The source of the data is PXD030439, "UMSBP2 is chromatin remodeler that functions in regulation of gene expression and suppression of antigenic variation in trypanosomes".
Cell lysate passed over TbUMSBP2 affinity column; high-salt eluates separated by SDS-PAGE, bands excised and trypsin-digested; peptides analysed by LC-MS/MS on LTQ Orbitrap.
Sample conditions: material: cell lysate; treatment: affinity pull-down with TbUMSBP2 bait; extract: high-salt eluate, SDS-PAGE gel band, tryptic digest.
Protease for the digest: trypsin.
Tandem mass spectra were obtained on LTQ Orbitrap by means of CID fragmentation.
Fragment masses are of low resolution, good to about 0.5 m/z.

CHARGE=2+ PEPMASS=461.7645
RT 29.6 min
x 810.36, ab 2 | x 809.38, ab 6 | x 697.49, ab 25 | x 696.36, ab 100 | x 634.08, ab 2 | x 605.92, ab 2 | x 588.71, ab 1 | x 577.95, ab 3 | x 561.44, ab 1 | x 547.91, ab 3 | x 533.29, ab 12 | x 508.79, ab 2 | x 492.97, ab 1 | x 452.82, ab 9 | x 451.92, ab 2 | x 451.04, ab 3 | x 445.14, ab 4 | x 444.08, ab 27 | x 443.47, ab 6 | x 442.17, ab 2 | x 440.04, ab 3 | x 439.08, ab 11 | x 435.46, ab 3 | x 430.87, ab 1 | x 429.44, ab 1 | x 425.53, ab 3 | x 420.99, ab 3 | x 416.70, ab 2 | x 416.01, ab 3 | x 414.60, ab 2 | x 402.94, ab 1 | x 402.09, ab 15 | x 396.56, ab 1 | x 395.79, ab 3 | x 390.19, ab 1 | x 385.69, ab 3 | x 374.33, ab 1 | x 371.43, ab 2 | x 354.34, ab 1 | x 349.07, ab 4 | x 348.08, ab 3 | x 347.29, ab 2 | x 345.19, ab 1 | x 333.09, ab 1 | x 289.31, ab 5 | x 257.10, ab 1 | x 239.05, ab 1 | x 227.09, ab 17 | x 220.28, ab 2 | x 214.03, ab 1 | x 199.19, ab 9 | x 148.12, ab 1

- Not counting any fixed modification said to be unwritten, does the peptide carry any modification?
  No, none.

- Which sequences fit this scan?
  #1 ILYMLNR (prob. 0.99)

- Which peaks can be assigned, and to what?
  y(5) (696.36); y(5)+i (697.49); b(2) (227.09); y(3) (402.09); y(4) (533.29); prec-H2O(2+) (452.82); a(2) (199.19); y(6) (809.38); y(6)+i (810.36); y(3)+i (402.94)

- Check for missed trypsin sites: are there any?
  No site was missed.

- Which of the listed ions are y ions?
  y3, y4, y5 and y6.

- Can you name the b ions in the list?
  b2.